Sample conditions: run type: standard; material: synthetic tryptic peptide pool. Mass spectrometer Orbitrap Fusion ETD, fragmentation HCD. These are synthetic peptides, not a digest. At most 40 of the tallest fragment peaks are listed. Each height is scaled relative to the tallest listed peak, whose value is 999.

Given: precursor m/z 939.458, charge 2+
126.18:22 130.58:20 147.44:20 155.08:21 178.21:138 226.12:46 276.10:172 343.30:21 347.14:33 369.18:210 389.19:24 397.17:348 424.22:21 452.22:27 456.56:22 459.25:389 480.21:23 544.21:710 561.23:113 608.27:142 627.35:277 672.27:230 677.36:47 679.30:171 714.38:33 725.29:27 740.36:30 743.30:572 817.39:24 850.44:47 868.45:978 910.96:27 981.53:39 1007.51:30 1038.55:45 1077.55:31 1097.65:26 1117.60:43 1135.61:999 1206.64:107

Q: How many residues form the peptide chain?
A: Peptide length = 19 residues.

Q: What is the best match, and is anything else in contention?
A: (-17.03)-QGDLM(+15.99)QAPGLPGSPAPQSK
Estimated confidence: confident, 99%
Alternatives: none found

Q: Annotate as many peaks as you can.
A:
1135.61 y12
868.45 y9
544.21 b5
743.30 b7
459.25 y4
397.17 b4
627.35 y6
672.27 b6
369.18 a4
276.10 internal-M(+15.99)Q
679.30 b7-CH4SO
608.27 b6-CH4SO
1206.64 y13
850.44 y9-H2O
226.12 internal-PQ
1038.55 y11
1117.60 y12-H2O
981.53 y10
714.38 y7
347.14 internal-M(+15.99)QA
725.29 b7-H2O
389.19 internal-LM(+15.99)Q
480.21 b5-CH4SO
155.08 internal-PG

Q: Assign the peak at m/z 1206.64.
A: At m/z 1206.64: y13, corresponding to the last 13 residues (APGLPGSPAPQSK), charge 1+.